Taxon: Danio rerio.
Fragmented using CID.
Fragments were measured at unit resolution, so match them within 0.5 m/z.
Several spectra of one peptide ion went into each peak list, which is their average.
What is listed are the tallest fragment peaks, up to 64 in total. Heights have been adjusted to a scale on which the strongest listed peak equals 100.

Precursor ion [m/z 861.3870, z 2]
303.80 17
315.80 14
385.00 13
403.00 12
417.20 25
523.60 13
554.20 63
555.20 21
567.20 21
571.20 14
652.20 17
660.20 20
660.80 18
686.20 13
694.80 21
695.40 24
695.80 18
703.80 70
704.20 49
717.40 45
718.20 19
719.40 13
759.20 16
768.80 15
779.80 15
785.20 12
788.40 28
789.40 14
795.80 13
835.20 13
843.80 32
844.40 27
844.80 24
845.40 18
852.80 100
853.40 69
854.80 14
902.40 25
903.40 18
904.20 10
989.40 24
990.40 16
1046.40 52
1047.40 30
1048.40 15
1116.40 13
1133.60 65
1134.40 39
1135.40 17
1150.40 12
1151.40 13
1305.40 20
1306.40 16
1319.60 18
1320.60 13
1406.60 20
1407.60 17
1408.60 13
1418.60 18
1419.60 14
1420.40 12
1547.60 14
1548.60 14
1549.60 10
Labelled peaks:
y3 +IER: 417.20
y4 +H: 554.20
y5 +Y: 717.40
y6 +A: 788.40
y7 +N: 902.40
y8 +S: 989.40
y9 +G: 1046.40
y10 +S: 1133.60
y10(2+): 567.20
y11 +W: 1319.60
y11(2+): 660.20
y12 +S: 1406.60
y12(2+): 703.80
b3 +WES: 403.00
b11: 1305.40
b12 +I: 1418.60
b13 +E: 1547.60
b4-H2O: 571.20
b10-H2O: 1150.40
b10-NH3: 1151.40
precursor-H2O(2+): 852.80
y4 13C: 555.20
y6 13C: 789.40
y7 13C: 903.40
y8 13C: 990.40
y9 13C: 1047.40
y10 13C: 1134.40
b11 13C: 1306.40
y11 13C: 1320.60
y12 13C: 1407.60
b12 13C: 1419.60
b13 13C: 1548.60
Possible peptides:
#1 WESWSGSNAYHIER, probability 0.99
Modified residues: none | Molecular formula: C77H104N22O24 | Bond coverage: 12 of 13